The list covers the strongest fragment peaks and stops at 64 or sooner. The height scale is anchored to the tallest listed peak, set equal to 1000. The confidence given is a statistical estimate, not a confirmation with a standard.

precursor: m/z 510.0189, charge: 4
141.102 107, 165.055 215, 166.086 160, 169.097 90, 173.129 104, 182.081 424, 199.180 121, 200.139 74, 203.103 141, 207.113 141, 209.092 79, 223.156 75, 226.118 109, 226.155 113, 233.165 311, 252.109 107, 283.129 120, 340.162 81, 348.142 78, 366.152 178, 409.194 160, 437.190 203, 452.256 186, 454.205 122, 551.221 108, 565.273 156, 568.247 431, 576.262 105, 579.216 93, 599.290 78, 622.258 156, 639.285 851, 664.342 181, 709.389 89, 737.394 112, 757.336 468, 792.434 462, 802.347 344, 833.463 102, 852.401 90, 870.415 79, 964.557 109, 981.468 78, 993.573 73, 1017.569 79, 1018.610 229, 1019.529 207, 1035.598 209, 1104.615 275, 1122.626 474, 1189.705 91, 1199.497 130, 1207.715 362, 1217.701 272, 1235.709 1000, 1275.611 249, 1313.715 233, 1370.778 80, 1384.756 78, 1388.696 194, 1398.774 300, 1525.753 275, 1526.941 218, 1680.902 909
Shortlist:
#1 NKETLKHLASLYANNHPS | 99%
Elemental formula: C89H141N27O28
Calculated mass: 2036.0439 Da
Precursor error: +1.3 ppm
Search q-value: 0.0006
Source protein: Carboxypeptidase D (CPD, O75976)
Species: Homo sapiens
Observed mass: 2036.046 Da
Order taken from the database: N1-L8, P17-S18
Peak assignments:
203.103	y2
340.162	y3
454.205	y4
568.247	y5
639.285	y6
802.347	y7
964.557	b8
1035.598	b9
1122.626	b10
1235.709	b11
1398.774	b12
792.434	b14++
551.221	y5-NH3
622.258	y6-NH3
226.118	b2-NH3
833.463	b7-H2O
1104.615	b10-H2O
1217.701	b11-H2O
1207.715	a11
1370.778	a12
252.109	int. NH
366.152	int. NNH
437.190	int. ANNH

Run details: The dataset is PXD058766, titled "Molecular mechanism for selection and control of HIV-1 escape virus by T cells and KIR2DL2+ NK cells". Organisms in this study: Homo sapiens and Human immunodeficiency virus 1. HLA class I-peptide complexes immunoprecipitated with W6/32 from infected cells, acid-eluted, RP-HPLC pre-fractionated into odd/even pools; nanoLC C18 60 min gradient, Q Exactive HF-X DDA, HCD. Measurement was carried out with no protease digestion.